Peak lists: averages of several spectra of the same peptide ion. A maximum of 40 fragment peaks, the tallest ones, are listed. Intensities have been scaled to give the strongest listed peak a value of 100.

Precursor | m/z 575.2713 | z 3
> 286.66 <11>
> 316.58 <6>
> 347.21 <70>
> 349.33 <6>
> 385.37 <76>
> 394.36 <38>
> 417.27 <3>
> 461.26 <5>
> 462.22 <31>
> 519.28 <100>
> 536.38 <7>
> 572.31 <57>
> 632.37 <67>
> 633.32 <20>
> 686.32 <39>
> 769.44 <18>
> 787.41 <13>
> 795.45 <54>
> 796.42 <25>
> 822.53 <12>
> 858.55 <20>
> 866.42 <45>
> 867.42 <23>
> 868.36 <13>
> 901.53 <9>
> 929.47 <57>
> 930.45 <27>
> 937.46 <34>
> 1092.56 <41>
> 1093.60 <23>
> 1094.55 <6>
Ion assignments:
mz,ion
347.21,y3 +GDR
462.22,y4 +N[Deamidated]
519.28,y5 +G
632.37,y6 +I
316.58,y6++
795.45,y7 +Y
866.42,y8 +A
937.46,y9 +A
572.31,b5
286.66,b5++
686.32,b6 +N
787.41,b7 +T
394.36,b7++
858.55,b8 +A
929.47,b9 +A
1092.56,b10 +Y
769.44,b7-H2O
901.53,a9
633.32,y6 iso1
796.42,y7 iso1
867.42,y8 iso1
930.45,b9 iso1
1093.60,b10 iso1
Candidate: RTDAQNTAAYIGN[Deamidated]GDR
How sure: firm, 99%
Modified residues: deamidation on N13
Molecular formula: C69H110N24O28
Calculated mass: 1722.7921 Da
Share of listed intensity explained: 87%
Cleavages seen: 9 of 15
Organism: Escherichia coli
Order taken from the database: R1-Q5, G14-R16

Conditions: Material from Escherichia coli was analysed. MS2 fragmentation method: HCD. The fragment scans are low resolution (about ±0.5 m/z).